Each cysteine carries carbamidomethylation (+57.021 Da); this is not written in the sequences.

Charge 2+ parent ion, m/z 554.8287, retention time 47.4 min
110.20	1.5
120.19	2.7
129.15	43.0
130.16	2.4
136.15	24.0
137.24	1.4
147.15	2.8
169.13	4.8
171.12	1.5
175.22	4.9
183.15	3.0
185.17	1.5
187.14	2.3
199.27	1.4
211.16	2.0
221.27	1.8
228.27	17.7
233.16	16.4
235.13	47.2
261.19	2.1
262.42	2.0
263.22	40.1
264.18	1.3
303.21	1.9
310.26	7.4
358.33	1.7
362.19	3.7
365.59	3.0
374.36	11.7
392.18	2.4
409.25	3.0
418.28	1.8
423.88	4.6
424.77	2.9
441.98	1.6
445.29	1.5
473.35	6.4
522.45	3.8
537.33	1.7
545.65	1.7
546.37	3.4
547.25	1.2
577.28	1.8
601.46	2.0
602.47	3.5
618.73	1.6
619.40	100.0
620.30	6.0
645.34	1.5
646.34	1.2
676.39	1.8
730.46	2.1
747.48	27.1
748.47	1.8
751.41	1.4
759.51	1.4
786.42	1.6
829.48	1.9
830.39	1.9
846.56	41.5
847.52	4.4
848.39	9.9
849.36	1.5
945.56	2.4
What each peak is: {"175.22": "y1", "409.25": "y3", "522.45": "y4", "619.40": "y5", "310.26": "y5++", "747.48": "y6", "374.36": "y6++", "846.56": "y7", "423.88": "y7++", "945.56": "y8", "263.22": "b2", "362.19": "b3", "847.52": "b7", "392.18": "y3-NH3", "601.46": "y5-H2O", "730.46": "y6-NH3", "235.13": "a2", "120.19": "F immonium", "620.30": "y5 M+1", "748.47": "y6 M+1"}
ID: YVVKPIFSR
Posterior probability: 99%
Calculated mass: 1107.6441 Da; Explained intensity: 62%; Backbone bonds with an ion: 8 of 8; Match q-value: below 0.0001; Measured neutral mass: 1107.643 Da; Stretches of unproven order: none

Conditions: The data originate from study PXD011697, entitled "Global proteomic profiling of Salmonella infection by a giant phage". The study asks whether mass spectrometry can characterise the proteome of the giant Salmonella phage SPN3US during liquid infection of Salmonella Typhimurium. Cultures were infected with phage or mock-infected with buffer and sampled at several time points after infection. Whole-cell proteins were separated by SDS-PAGE and each lane was cut into slices for LC-MS/MS. Experimental condition: organism: Salmonella enterica serovar Typhimurium; material: cells; medium: M9CA medium with glucose. Protease: trypsin. The instrument used was Orbitrap Fusion Lumos. Low-resolution MS/MS; allow 0.5 m/z on fragment masses.